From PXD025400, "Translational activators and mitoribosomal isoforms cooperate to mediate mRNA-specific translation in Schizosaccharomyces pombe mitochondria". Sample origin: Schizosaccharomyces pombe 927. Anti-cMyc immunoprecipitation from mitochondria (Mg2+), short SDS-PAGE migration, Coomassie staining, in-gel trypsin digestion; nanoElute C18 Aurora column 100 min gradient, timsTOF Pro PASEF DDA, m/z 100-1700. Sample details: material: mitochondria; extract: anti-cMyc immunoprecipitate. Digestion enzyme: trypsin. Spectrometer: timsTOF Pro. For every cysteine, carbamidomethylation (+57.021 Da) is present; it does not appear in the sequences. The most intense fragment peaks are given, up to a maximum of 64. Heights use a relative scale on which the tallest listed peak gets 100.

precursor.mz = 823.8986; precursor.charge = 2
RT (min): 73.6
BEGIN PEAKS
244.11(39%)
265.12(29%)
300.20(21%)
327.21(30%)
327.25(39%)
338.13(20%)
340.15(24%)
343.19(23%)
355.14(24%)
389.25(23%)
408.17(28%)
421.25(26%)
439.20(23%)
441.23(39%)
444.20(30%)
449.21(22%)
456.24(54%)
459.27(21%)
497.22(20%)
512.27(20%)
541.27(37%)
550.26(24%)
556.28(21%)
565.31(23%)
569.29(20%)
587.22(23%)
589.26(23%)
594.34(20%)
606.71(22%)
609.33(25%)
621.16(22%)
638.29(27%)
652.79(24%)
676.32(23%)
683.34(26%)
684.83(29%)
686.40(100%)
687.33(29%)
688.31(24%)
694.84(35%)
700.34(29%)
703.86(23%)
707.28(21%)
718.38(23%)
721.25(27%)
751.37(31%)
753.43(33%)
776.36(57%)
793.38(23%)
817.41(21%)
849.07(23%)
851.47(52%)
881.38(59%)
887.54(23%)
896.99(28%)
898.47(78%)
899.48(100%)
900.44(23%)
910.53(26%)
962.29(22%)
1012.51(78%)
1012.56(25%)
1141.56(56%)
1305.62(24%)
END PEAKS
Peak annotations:
459.27,y4
686.40,y6
898.47,y8
1012.51,y9
1141.56,y10
244.11,b2
556.28,y5-NH3
441.23,y8-NH3^2
Call: GWVYENPDLNNLGR, fairly high
Theoretical neutral mass: 1645.7849 Da
Mass error: -1.3 ppm
Backbone bonds with an ion: 6 of 13
From protein: Uncharacterized protein C29B5.04c (SPBC29B5.04c, Q9HGP1)
Residues: 51-64
Species: Schizosaccharomyces pombe
Observed mass: 1645.783 Da
Residues whose order the peaks leave open: G1-W2, V3-Y4, P7-D8, L9-N10, N11-R14